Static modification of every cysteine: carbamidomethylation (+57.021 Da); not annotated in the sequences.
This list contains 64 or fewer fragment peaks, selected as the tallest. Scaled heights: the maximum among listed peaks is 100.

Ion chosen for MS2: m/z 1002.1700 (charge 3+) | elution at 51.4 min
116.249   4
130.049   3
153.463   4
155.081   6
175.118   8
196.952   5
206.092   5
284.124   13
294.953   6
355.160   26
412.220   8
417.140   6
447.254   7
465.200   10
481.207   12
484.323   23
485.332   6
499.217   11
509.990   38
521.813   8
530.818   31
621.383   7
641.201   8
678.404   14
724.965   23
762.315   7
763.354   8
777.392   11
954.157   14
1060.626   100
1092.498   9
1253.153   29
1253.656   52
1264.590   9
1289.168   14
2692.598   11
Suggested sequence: GSPGEAPSN[Deamidated]IYVEVEDEGLPATLGHPVLR (confidence 0.90)
Molecular formula: C132H206N34O46
Calculated monoisotopic mass: 3003.4825 Da
Explained intensity: 61%
Backbone bonds with an ion: 8 of 28
Protein: SH2 domain-containing protein 2A (SH2D2A, Q9NP31)
Location: 295-323
Observed mass: 3003.488 Da
Assigned peaks: PG internal = 155.081, y1 = 175.118, PGE internal = 284.124, PGEA internal = 355.160, b6-H2O = 481.207, y4 = 484.323, b6 = 499.217, y10-H2O^2 = 521.813, y10^2 = 530.818, y5 = 621.383, y6 = 678.404, y27^3 = 954.157, y10 = 1060.626, y23^2 = 1253.656, y24^2 = 1289.168

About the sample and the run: The specimen is from Homo sapiens. Proteolysis: trypsin. Fragmentation technique: HCD.